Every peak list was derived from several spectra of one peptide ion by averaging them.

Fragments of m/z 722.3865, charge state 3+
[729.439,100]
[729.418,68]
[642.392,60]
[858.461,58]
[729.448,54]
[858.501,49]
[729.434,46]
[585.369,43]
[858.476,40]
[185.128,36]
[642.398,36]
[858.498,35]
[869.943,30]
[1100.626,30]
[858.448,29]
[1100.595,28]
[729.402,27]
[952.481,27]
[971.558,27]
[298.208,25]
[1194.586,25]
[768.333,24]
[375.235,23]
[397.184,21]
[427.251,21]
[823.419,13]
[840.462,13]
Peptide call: AIIEPGNQELEIESGPISLR
Conf.: 99%
Bonds covered: 12 of 19
Interpreted peaks:
- 185.128: b2
- 298.208: b3
- 375.235: y3
- 397.184: internal-PGNQ
- 427.251: b4
- 585.369: y5
- 642.392: y6
- 729.418: y7
- 823.419: b8
- 840.462: y8-H2O
- 858.461: y8
- 869.943: y16²⁺
- 952.481: b9
- 971.558: y9
- 1100.595: y10
- 1194.586: b11

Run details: The sample comes from Zea mays. The experiment used CID for fragmentation.